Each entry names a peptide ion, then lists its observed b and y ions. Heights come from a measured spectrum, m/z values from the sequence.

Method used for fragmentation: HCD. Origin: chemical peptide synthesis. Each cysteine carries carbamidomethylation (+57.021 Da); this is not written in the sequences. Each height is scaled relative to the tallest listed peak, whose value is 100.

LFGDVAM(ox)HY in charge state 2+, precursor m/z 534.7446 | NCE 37
182.081 11 y1
261.160 14 b2
318.181 2 b3
319.140 100 y2
433.208 2 b4
466.175 20 y3
537.213 18 y4
636.281 14 y5
751.308 5 y6
808.329 31 y7
955.398 10 y8

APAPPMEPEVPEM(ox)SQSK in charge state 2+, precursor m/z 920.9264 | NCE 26
147.113 1 y1
169.097 3 b2
234.145 2 y2
240.134 2 b3
337.187 3 b4
362.203 1 y3
449.235 1 y4
565.280 2 b6
596.271 1 y5
694.323 10 b7
752.837 2 y13^2
801.363 100 y14^2
822.366 9 y7
836.881 9 y15^2
885.408 3 y16^2
921.435 61 y8
1019.487 7 b10
1147.530 16 y10
1245.582 1 b12
1276.573 2 y11
1407.613 1 y12
1504.666 7 y13
1601.719 2 y14
1672.756 3 y15

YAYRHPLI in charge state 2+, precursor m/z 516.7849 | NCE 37
132.102 2 y1
235.108 8 b2
245.186 11 y2
342.239 8 y3
346.169 17 b5^2
394.696 13 b6^2
398.171 2 b3
435.253 3 y7^2
451.238 4 b7^2
479.298 2 y4
554.272 63 b4
635.399 4 y5
691.331 100 b5
798.462 23 y6
869.499 23 y7

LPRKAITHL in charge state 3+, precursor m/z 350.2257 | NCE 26
132.102 3 y1
184.126 1 b3^2
211.144 1 b2
242.150 1 y4^2
248.174 1 b4^2
269.161 7 y2
277.668 1 y5^2
283.692 2 b5^2
341.716 1 y6^2
367.245 1 b3
370.208 4 y3
390.758 1 b7^2
419.767 2 y7^2
459.288 18 b8^2
468.293 100 y8^2
483.293 2 y4
495.340 1 b4
554.330 1 y5
566.377 3 b5
679.461 1 b6
682.425 1 y6
780.509 1 b7

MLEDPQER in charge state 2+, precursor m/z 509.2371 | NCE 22
175.119 2 y1
245.132 46 b2
265.140 1 y4^2
304.162 1 y2
374.174 12 b3
387.175 2 y6^2
432.220 1 y3
443.717 11 y7^2
489.201 11 b4
529.273 38 y4
644.300 30 y5
714.313 1 b6
773.342 100 y6
843.355 1 b7
886.427 21 y7

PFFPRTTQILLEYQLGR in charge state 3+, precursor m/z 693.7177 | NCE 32
175.119 21 y1
232.140 16 y2
245.128 84 b2
318.677 5 y5^2
345.224 22 y3
392.197 19 b3
424.227 2 b7^2
439.740 2 y7^2
473.283 27 y4
488.256 75 b8^2
496.282 1 y8^2
544.798 65 b9^2
601.340 22 b10^2
636.346 74 y5
645.351 3 b5
657.882 4 b11^2
667.377 2 y11^2
722.403 7 b12^2
746.398 2 b6
765.389 89 y6
795.952 3 y13^2
844.478 70 y14^2
847.446 6 b7
878.473 100 y7
918.012 73 y15^2
975.505 47 b8
991.547 85 y16^2
991.557 85 y8
1088.589 34 b9
1104.641 8 y9
1201.673 20 b10
1314.757 3 b11
1443.799 2 b12

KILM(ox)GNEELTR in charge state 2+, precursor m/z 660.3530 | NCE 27
175.119 19 y1
242.186 22 b2
276.167 6 y2
355.270 14 b3
389.251 15 y3
483.221 8 y8^2
502.306 6 b4
518.293 11 y4
539.763 39 y9^2
573.297 1 b10^2
596.306 16 y10^2
647.336 7 y5
761.379 8 y6
802.413 5 b7
818.400 59 y7
931.455 9 b8
965.436 43 y8
1044.539 7 b9
1078.520 100 y9
1145.587 6 b10
1191.604 30 y10

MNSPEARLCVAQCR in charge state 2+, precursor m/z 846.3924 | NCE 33
175.119 43 y1
246.091 26 b2
333.123 19 b3
335.150 8 y2
534.245 28 y4
567.287 100 y9^2
723.851 11 y12^2
780.872 11 y13^2
793.344 26 y6
906.428 39 y7
1158.539 13 b10
1229.577 21 b11
1357.635 22 b12
1517.666 10 b13

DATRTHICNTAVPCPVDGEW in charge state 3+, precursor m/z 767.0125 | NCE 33
187.071 9 b2
205.097 63 y1
334.140 5 y2
341.667 4 b6^2
391.161 2 y3
398.209 3 b7^2
478.224 14 b8^2
506.188 3 y4
535.246 28 b9^2
545.268 2 b5
585.770 62 b10^2
621.288 100 b11^2
670.822 77 b12^2
682.327 17 b6
702.309 33 y6
719.349 3 b13^2
795.411 21 b7
799.364 12 b14^2
955.441 5 b8
959.393 14 y8
1069.484 2 b9
1170.532 2 b10
1241.569 8 b11
1340.638 26 b12

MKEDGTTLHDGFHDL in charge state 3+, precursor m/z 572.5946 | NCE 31
132.102 15 y1
247.129 30 y2
260.143 30 b2
384.188 24 y3
389.185 18 b3
420.685 32 y7^2
477.227 7 y8^2
504.212 5 b4
507.240 5 b9^2
527.751 4 y9^2
564.753 3 b10^2
578.275 6 y10^2
588.278 23 y5
606.786 31 y11^2
664.299 38 y12^2
666.798 11 b12^2
703.305 19 y6
728.821 100 y13^2
735.328 8 b13^2
763.329 6 b7
792.868 44 y14^2
840.363 33 y7
876.413 8 b8
953.448 12 y8
1212.564 4 y11

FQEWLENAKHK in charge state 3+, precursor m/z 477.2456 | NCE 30
147.113 45 y1
242.156 3 y4^2
276.134 94 b2
284.172 69 y2
299.177 10 y5^2
363.698 7 y6^2
405.177 29 b3
412.267 18 y3
420.240 33 y7^2
483.304 23 y4
513.280 53 y8^2
577.801 77 y9^2
591.256 9 b4
597.347 62 y5
641.831 20 y10^2
704.340 3 b5
726.389 100 y6
839.473 81 y7
1025.553 17 y8